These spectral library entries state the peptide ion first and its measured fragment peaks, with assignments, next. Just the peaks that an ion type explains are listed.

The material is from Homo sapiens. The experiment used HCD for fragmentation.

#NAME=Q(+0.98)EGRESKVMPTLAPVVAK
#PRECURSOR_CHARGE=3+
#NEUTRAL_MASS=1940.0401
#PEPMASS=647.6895
102.06 / 7 = a1
104.05 / 20 = imm(M)
129.10 / 3 = y1-H2O
147.11 / 3 = y1
171.11 / 5 = VA internal
181.10 / 4 = PT-H2O internal
197.13 / 3 = PV internal
199.11 / 5 = PT internal
203.12 / 3 = VM-CO internal
218.15 / 3 = y2
231.12 / 3 = VM internal
317.22 / 2 = y3
367.23 / 4 = APVV internal
383.23 / 8 = PTLA internal
399.69 / 5 = b7-H2O^2
408.70 / 3 = b7^2
448.28 / 7 = y9^2
454.20 / 8 = b4-H2O
455.19 / 7 = b4-NH3
472.22 / 12 = b4
513.34 / 26 = y5
579.35 / 5 = PTLAPV internal
584.38 / 13 = y6
697.46 / 11 = y7
798.38 / 11 = b7-H2O
798.51 / 11 = y8
799.36 / 8 = b7-NH3
816.39 / 5 = b7
877.55 / 7 = y9-H2O
895.56 / 100 = y9
897.45 / 6 = b8-H2O
898.43 / 5 = b8-NH3
915.46 / 3 = b8
1026.60 / 14 = y10
1028.49 / 2 = b9-H2O
$$$$
Assignment confidence: 0.90
Also possible: QEGR(+0.98)ESKVMPTLAPVVAK 0.10

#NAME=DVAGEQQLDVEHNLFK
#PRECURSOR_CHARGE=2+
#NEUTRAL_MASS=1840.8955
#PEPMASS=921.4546
129.10 / 28 = y1-H2O
130.09 / 11 = y1-NH3
147.11 / 33 = y1
187.11 / 100 = a2
215.10 / 62 = b2
240.10 / 16 = EQ-H2O internal
252.11 / 15 = HN internal
258.11 / 37 = EQ internal
294.18 / 27 = y2
343.16 / 15 = b4
386.17 / 21 = EQQ internal
472.21 / 18 = b5
658.36 / 27 = y5
778.88 / 23 = y13^2
779.39 / 24 = y13^2 13C
787.40 / 35 = y6
814.41 / 67 = y14^2
886.47 / 31 = y7
1001.50 / 74 = y8
1114.58 / 80 = y9
1242.65 / 24 = y10
$$$$
Assignment confidence: 0.99

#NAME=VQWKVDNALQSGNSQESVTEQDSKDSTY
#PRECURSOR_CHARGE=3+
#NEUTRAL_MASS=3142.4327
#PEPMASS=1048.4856
136.08 / 21 = imm(Y)
182.08 / 34 = y1
211.11 / 20 = b2-NH3
216.10 / 22 = QS internal
228.13 / 98 = b2
283.13 / 32 = y2
315.18 / 29 = WK internal
414.22 / 12 = b3
613.29 / 28 = y5
641.38 / 25 = b5
700.32 / 41 = y6
756.41 / 22 = b6
764.38 / 20 = b14^2
815.34 / 35 = y7
924.46 / 23 = b8-NH3
925.39 / 15 = y8-H2O
926.38 / 25 = y8-NH3
941.49 / 64 = b8
943.40 / 31 = y8
1026.57 / 18 = a9
1037.55 / 21 = b9-NH3
1054.57 / 38 = b9
1072.44 / 30 = y9
1165.61 / 12 = b10-NH3
1173.49 / 100 = y10
1182.62 / 34 = b10
1272.56 / 29 = y11
1359.59 / 35 = y12
1360.59 / 41 = y12 13C
1440.70 / 19 = b13
1488.63 / 33 = y13
1961.79 / 19 = y18
$$$$
Assignment confidence: 0.99

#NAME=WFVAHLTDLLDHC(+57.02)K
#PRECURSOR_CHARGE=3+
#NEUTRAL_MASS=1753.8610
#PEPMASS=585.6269
129.10 / 30 = y1-H2O
130.09 / 24 = y1-NH3
147.11 / 41 = y1
159.09 / 100 = imm(W)
289.13 / 54 = y2-H2O
306.16 / 64 = a2
307.14 / 52 = y2
308.17 / 11 = VAH internal
322.19 / 10 = AHL internal
334.15 / 11 = b2
444.20 / 59 = y3
559.23 / 66 = y4
579.95 / 11 = parent-NH3^3
626.31 / 33 = y10^2
661.83 / 28 = y11^2
672.31 / 29 = y5
784.89 / 26 = y13^2
785.40 / 37 = y6
1001.47 / 26 = y8
1114.55 / 32 = y9
$$$$
Assignment confidence: 0.99

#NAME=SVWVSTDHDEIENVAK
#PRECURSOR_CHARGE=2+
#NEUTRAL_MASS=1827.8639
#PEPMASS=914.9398
129.10 / 14 = y1-H2O
130.09 / 7 = y1-NH3
147.11 / 23 = y1
159.09 / 100 = imm(W)
159.11 / 25 = a2
187.11 / 11 = b2
200.14 / 5 = y2-H2O
218.15 / 42 = y2
244.09 / 27 = EN internal
317.22 / 6 = y3
343.16 / 6 = ENV internal
373.19 / 67 = b3
431.26 / 12 = y4
472.26 / 24 = b4
679.32 / 42 = y12^2
728.85 / 13 = y13^2
802.43 / 11 = y7
821.89 / 36 = y14^2
822.39 / 44 = y14^2 13C
906.43 / 11 = parent-NH3^2
1054.52 / 12 = y9
1156.48 / 12 = b10
1169.54 / 11 = y10
1270.58 / 25 = y11
1357.60 / 56 = y12
1456.69 / 11 = y13
$$$$
Assignment confidence: 0.99